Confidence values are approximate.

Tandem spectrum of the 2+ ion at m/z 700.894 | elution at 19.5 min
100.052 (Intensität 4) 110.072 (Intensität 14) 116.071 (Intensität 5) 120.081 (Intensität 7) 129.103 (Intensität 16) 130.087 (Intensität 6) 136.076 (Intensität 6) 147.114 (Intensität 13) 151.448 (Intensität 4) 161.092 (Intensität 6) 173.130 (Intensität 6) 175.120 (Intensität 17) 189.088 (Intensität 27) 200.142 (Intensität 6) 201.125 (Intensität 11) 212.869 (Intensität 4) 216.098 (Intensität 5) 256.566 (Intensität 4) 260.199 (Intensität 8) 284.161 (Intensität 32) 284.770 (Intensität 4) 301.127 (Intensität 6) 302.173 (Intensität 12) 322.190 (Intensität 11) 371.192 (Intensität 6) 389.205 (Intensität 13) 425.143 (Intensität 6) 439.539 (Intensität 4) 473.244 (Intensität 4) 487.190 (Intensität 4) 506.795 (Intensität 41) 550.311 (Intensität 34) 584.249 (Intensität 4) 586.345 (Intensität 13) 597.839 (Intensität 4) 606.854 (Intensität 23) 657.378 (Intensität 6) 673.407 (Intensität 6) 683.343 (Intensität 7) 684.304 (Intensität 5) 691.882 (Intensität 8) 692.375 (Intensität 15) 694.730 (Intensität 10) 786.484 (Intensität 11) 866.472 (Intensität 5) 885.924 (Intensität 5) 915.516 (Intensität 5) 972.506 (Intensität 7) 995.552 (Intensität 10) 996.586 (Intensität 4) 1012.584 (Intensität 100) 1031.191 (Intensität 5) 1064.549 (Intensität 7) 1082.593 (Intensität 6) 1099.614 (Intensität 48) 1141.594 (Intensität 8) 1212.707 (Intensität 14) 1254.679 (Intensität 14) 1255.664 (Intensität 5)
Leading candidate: STLSPELREQLK
Est. probability: 0.99
Matched intensity: 72%; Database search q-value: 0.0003; Source protein: Large ribosomal subunit protein uL18 (rplR, A0A1M6G9C2); Position in protein: 57-68; Observed mass: 1399.773 Da
Fragment matches:
129.103,y1-H2O
130.087,y1-NH3
147.114,y1
161.092,a2
173.130,LS-CO internal
189.088,b2
201.125,LS internal
260.199,y2
284.161,b3-H2O
302.173,b3
371.192,b4-H2O
389.205,b4
506.795,y8++
550.311,y9++
606.854,y10++
657.378,y11++
673.407,y5
691.882,precursor-H2O++
692.375,precursor-NH3++
786.484,y6
866.472,b8-H2O
995.552,y8-NH3
1012.584,y8
1082.593,y9-NH3
1099.614,y9
1141.594,b10
1212.707,y10
1254.679,b11

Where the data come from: This one is from Desulfofundulus sp. TPOSR. Sample details: strain: TPOSR (DSM 110707); genome: GCF_011393055.1; material: cells; treatment: lactate (20 mM) as electron donor; time: mid-exponential phase. Digested with trypsin. The instrument in this experiment was Orbitrap Exploris 480; ions were fragmented by HCD.